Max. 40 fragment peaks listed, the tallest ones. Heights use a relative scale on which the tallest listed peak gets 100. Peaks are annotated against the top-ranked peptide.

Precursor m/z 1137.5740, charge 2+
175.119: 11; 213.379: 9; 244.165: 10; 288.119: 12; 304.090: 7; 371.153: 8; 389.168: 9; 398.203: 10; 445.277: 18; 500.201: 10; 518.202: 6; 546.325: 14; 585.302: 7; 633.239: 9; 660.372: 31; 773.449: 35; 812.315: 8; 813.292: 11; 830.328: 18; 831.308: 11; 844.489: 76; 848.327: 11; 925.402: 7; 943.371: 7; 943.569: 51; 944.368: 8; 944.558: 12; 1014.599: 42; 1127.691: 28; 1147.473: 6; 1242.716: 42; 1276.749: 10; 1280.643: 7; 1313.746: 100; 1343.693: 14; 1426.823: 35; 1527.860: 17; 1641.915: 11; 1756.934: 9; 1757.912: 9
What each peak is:
- y_4, 445.277
- y_5 +T, 546.325
- y_6 +N, 660.372
- y_7 +L, 773.449
- y_8 +A, 844.489
- y_9 +V, 943.569
- y_10 +A, 1014.599
- y_11 +L, 1127.691
- y_12 +D, 1242.716
- y_13 +A, 1313.746
- y_14 +I, 1426.823
- y_15 +T, 1527.860
- y_16 +N, 1641.915
- y_17 +D, 1756.934
- b_3 +SGE[Methyl], 288.119
- b_4 +T, 389.168
- b_5 +E, 518.202
- b_6 +D, 633.239
- b_8 +NT, 848.327
- b_11 +IAD, 1147.473
- b_4-H2O, 371.153
- b_5-H2O, 500.201
- b_8-H2O, 830.328
- b_8-NH3, 831.308
- b_9-NH3, 944.368
Leading candidate: SGE[Methyl]TEDNTIADLAVALNTGQIK [0.85]
PTMs: methylation on E3 | Explained intensity: 82% | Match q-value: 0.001 | Neutral mass: 2273.133 Da | Residues whose order the peaks leave open: S1-E3, G19-K22

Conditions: The sample comes from Maribacter sp. MAR_2009_72. The study asks how particle-associated Maribacter strains degrade laminarin without a canonical polysaccharide utilization locus. Maribacter sp. MAR_2009_72 was grown on limiting casamino acids alone or with added laminarin, glucose or galactose, in triplicate cultures, and whole-cell proteomes were compared. Recorded for this sample: strain: MAR_2009_72 (DSM 29384); material: cells; medium: HaHa_100V with 0.3 g/L casamino acids; treatment: galactose; dose: 2 g/L; time: harvest at OD600 0.25. The peptides come from proteins digested with trypsin. MS2 spectra: HCD, acquired on Q Exactive HF.